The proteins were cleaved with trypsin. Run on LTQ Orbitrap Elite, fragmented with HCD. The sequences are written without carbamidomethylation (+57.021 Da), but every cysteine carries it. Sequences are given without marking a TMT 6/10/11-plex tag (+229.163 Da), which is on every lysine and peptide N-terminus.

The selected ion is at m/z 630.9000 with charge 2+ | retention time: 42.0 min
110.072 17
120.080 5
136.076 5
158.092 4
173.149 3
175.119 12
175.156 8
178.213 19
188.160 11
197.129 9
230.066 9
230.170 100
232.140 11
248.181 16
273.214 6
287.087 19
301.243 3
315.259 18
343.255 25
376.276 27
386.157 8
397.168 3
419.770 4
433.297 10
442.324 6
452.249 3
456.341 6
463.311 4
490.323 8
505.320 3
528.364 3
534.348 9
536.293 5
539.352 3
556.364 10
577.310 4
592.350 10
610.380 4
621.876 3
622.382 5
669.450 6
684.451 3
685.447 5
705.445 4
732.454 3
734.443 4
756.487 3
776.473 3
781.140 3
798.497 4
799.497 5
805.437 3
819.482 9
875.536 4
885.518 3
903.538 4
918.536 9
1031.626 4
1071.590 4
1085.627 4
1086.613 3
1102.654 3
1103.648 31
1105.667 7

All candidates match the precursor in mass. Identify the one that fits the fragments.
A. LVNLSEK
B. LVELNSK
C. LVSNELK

A = LVNLSEK. Ion matches (b and y): 12 for A, 9 for B and 7 for C.

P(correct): 99%
Fragment assignments: {"376.276": "y1+", "505.320": "y2+", "592.350": "y3+", "705.445": "y4+", "819.482": "y5+", "918.536": "y6+", "343.255": "b1+", "442.324": "b2+", "556.364": "b3+", "669.450": "b4+", "756.487": "b5+", "885.518": "b6+", "315.259": "a1+", "528.364": "a3+", "622.382": "parent-NH3++", "230.170": "cleaved tag"}